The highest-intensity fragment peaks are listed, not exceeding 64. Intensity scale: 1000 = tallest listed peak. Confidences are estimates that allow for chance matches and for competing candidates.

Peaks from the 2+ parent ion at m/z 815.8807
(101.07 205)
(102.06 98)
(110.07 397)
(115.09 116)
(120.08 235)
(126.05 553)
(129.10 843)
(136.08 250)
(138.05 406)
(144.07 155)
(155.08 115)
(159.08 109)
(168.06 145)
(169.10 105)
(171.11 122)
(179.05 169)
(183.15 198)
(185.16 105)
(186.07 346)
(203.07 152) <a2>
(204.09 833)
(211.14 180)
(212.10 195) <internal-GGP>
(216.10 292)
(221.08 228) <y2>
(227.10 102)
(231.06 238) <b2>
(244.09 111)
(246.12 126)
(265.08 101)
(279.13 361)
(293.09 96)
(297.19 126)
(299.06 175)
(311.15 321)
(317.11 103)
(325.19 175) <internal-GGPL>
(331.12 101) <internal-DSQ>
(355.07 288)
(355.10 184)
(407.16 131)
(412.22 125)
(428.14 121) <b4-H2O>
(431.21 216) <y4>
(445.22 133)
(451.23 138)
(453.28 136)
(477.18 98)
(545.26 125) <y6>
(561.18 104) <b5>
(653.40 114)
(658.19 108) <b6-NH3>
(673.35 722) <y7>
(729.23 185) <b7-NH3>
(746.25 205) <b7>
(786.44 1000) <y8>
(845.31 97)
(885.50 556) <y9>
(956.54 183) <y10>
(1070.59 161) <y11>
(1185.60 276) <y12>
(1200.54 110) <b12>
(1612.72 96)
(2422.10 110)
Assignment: DDSQDNAVLKGGPLSD (firm)
Monoisotopic mass: 1629.7482 Da; Bond coverage: 10 of 15; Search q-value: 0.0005

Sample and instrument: Organism of origin: Mus musculus. No protease step here; the peptides were measured undigested. The peptides were measured on Q Exactive.